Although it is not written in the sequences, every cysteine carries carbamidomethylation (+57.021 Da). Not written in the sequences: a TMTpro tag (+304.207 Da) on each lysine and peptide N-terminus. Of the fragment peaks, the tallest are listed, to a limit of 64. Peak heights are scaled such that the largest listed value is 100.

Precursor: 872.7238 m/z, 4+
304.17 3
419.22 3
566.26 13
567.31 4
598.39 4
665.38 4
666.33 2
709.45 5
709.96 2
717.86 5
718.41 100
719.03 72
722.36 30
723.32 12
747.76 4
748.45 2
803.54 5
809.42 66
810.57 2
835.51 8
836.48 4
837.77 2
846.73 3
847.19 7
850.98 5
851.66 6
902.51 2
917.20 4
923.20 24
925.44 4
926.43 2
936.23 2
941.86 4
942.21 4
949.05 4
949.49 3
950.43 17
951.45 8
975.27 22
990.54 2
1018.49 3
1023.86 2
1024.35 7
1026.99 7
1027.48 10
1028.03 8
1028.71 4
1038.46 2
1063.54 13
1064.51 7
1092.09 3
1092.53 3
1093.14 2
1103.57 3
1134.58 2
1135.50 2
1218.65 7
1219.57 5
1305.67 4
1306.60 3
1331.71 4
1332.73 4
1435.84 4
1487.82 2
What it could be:
* VAYTYTKPPVPAGTQGNALDIGVFDER, 99%
Mods: only the fixed ones; Precursor error: +0.5 ppm; Explained intensity: 46%; From protein: Putative secreted protein (KY5_3505, A0A291QAL8); Location: 98-124; Taxon: Streptomyces formicae; Residues the ladder does not order: V1-Y5, T6-K7, P8-A12, G13-T14, G16-N17, E26-R27
Peak labels: y2 at 304.17, y3 at 419.22, y4 at 566.26, y4 isotope at 567.31, y5 at 665.38, y5 isotope at 666.33, b7++ at 718.41, y6 at 722.36, y6 isotope at 723.32, y7 at 835.51, y7 isotope at 836.48, b5 at 902.51, b12++ at 949.05, y8 at 950.43, y8 isotope at 951.45, y20++ at 1027.48, b14++ at 1028.03, y9 at 1063.54, y9 isotope at 1064.51, b15++ at 1092.09, y10 at 1134.58, y12 at 1305.67, y12 isotope at 1306.60, b7 at 1435.84

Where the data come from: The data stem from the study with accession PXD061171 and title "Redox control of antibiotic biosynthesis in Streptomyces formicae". Species of origin: Streptomyces formicae. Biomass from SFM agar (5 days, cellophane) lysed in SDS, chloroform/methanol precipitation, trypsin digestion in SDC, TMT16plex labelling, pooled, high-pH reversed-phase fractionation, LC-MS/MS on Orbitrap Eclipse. The sample: material: whole-cell biomass; medium: SFM agar; time: 5 days growth. The digesting enzyme was trypsin. The fragmentation method was CID, and the measurements were made on Orbitrap Eclipse. Expect fragment mass errors of up to 0.5 m/z.